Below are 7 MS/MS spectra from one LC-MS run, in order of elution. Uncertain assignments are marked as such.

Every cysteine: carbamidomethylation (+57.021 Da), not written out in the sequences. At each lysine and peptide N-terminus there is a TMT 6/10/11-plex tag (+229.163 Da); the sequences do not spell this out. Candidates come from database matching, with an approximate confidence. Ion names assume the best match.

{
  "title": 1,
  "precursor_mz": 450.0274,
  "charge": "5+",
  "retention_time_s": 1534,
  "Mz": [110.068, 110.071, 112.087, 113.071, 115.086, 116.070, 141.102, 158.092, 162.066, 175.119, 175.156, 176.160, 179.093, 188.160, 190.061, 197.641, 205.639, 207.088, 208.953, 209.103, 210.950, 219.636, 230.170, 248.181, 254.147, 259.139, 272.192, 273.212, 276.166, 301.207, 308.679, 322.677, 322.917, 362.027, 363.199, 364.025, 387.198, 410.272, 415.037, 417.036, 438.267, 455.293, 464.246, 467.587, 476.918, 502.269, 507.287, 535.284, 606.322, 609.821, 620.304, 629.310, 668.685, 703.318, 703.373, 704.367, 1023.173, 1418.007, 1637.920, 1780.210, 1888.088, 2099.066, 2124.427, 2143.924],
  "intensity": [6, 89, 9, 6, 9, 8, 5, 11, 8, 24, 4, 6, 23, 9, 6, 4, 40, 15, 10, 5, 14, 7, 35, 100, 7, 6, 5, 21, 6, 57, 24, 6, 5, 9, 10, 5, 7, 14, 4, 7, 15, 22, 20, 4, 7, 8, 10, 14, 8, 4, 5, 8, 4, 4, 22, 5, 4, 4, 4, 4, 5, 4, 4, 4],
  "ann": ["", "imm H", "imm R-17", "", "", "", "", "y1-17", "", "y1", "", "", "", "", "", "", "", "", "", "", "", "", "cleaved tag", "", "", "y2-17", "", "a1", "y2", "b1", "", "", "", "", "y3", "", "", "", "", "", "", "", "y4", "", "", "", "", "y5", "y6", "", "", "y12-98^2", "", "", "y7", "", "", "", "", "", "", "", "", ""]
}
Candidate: ARAHSHEEAS(ph)RPAATSTR picked at isotope +2 - moderate; or ARAHS(ph)HEEASRPAATSTR picked at isotope +2 - very low
Positional isomers that this scan does not fully resolve.

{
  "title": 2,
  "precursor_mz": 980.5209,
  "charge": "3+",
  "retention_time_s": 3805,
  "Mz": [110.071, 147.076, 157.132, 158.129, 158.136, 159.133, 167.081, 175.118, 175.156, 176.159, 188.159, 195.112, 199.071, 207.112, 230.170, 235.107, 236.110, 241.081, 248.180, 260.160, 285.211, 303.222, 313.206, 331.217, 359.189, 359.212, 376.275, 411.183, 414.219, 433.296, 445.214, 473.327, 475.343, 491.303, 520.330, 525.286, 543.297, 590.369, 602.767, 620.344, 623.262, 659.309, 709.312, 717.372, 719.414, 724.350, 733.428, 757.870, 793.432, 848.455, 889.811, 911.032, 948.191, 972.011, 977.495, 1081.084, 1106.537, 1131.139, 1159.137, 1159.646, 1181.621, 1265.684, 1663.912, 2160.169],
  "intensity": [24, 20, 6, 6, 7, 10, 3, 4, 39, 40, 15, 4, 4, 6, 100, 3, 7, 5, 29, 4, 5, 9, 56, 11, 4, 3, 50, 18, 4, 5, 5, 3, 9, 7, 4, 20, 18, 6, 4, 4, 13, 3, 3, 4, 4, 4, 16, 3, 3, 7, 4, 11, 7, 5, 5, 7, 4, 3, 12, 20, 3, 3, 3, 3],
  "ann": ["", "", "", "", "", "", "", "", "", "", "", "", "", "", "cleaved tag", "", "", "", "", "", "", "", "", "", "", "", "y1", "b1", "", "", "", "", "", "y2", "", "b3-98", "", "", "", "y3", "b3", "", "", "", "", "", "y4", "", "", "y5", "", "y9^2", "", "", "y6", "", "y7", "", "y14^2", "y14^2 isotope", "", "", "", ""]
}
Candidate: T(ph)PN(deam)GPNIDKKEEDLEDK - high

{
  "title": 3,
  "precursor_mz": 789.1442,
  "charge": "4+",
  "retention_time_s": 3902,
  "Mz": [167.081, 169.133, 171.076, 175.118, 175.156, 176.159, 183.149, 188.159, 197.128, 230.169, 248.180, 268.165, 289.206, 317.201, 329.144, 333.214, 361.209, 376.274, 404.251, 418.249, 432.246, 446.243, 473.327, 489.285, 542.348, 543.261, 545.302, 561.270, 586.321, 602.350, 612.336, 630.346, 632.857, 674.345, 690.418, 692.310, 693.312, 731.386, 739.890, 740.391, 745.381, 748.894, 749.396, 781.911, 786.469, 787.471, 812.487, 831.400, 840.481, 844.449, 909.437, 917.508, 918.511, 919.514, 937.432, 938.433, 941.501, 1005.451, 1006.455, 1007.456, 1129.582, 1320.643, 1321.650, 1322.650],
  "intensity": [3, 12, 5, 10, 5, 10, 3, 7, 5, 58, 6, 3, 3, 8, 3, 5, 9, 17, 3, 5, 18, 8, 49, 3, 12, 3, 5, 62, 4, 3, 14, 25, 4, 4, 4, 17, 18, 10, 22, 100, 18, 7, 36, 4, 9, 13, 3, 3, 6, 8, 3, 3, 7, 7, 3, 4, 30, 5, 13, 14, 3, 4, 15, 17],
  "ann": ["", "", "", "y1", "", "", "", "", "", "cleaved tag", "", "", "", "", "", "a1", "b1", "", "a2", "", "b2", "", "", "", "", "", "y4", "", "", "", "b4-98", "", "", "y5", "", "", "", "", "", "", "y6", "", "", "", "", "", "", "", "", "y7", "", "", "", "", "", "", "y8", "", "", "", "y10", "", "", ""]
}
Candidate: MAPT(ph)PIPTRSP(ox)SDSSTASTPVAEQIER picked at isotope +2 - very low; or MAPT(ph)P(ox)IPTRSPSDSSTASTPVAEQIER picked at isotope +2 - very low; or MAPT(ph)PIP(ox)TRSPSDSSTASTPVAEQIER picked at isotope +2 - very low; or M(ox)APT(ph)PIPTRSPSDSSTASTPVAEQIER picked at isotope +2 - very low
Positional isomers that this scan does not fully resolve.

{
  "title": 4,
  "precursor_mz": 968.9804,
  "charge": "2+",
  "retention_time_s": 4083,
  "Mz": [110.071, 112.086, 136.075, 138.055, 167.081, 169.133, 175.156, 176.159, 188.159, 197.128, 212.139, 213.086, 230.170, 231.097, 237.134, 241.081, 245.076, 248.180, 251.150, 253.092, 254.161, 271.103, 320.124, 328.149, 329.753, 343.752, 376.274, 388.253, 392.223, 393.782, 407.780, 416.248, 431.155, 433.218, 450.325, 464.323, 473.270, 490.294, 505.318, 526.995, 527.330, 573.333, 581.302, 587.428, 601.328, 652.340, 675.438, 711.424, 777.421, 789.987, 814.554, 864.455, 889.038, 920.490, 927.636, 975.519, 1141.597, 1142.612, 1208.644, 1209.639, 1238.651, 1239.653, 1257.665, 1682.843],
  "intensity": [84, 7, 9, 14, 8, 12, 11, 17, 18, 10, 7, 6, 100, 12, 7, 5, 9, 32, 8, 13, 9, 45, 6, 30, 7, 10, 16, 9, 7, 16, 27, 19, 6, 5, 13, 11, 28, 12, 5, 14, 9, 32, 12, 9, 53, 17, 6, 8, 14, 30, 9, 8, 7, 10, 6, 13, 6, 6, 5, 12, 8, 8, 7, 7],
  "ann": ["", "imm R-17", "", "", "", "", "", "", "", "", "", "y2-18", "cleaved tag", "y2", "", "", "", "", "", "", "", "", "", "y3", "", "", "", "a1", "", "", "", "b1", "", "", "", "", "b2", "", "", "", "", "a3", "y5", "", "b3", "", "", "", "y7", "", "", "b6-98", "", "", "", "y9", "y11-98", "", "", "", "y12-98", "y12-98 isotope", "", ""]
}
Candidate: WGQPPS(ph)PTPVPRPPD - very high

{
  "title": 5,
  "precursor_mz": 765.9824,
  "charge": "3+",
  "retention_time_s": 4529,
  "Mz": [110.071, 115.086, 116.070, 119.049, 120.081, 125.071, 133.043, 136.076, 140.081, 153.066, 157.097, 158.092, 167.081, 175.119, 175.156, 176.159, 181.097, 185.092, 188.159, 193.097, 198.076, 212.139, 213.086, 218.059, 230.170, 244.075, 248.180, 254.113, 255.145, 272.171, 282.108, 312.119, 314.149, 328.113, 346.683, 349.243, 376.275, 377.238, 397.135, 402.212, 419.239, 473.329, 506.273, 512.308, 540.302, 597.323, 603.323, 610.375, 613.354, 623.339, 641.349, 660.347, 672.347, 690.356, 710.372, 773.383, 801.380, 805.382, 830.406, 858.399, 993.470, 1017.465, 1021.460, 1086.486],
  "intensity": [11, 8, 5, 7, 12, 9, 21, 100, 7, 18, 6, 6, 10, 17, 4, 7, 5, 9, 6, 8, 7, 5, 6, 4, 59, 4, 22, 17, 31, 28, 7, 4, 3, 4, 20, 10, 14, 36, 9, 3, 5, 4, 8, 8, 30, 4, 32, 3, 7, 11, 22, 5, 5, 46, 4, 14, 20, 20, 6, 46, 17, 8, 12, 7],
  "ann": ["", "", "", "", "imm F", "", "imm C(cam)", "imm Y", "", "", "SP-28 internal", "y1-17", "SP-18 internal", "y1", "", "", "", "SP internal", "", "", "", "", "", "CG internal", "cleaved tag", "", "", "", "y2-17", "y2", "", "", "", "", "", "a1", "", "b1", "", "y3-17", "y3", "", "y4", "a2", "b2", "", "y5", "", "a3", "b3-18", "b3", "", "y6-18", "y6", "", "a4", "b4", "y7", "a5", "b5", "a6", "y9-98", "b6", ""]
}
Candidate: FYTCGYCT(ph)EDSPSFPR - very high

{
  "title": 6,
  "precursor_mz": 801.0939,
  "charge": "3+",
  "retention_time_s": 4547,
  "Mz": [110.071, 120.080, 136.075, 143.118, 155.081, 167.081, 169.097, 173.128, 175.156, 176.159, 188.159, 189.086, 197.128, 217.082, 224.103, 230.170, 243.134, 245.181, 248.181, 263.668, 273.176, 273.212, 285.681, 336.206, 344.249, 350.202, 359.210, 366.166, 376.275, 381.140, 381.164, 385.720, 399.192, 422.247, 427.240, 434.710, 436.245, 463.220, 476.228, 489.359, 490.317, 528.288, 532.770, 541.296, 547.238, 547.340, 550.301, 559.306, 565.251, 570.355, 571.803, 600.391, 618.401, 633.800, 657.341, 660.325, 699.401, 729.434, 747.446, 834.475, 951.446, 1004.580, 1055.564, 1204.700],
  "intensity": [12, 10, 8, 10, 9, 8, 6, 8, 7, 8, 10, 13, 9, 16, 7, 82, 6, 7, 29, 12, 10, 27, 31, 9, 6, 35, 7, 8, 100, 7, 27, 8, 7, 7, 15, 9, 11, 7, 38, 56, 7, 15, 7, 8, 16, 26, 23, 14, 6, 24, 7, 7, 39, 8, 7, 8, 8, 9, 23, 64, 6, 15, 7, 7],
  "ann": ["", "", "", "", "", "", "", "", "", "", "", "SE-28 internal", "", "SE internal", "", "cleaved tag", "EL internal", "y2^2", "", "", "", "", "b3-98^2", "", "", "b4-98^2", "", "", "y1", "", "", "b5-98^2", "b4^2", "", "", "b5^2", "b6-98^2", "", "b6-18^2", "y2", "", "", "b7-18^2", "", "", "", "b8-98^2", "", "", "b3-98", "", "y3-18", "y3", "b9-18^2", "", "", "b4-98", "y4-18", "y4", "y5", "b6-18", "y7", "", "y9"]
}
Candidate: RT(ph)TEATLN(deam)SLGISEELK - moderate; or RTT(ph)EATLNSLGISEELK picked at isotope +1 - very low

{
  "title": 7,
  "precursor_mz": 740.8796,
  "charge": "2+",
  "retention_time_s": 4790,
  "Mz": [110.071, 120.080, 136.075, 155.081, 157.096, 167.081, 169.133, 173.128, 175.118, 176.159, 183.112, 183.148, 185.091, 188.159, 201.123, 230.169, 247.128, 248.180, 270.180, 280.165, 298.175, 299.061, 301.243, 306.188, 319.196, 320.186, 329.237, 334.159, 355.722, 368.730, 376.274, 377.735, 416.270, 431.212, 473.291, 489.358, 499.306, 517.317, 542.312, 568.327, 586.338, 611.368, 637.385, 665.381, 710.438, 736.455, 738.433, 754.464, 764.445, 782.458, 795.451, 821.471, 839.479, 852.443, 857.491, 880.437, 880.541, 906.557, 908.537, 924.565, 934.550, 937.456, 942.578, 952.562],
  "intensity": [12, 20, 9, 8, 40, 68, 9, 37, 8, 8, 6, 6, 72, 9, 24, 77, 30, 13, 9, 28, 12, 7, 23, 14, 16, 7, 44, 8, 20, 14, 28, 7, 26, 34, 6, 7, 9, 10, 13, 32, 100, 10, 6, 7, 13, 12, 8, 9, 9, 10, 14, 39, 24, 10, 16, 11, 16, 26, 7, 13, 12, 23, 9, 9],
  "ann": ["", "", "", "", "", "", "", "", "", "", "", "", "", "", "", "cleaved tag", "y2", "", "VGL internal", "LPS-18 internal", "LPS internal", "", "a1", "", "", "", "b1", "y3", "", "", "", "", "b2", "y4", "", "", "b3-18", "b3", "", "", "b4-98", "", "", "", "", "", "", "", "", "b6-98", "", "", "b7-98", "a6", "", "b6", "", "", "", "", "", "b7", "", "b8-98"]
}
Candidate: VSTS(ph)PVGLPSID - very high

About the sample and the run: The analysed material came from Homo sapiens. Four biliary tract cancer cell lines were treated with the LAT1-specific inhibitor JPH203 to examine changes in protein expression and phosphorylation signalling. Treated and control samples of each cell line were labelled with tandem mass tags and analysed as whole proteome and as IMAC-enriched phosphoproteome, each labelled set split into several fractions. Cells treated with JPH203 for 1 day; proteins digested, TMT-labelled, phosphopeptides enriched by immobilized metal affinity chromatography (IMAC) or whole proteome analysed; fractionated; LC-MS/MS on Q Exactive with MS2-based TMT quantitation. Sample conditions: strain: KKU-213; material: biliary tract cancer cells; extract: IMAC phosphopeptide enrichment. Protease used: trypsin. Measured on Q Exactive.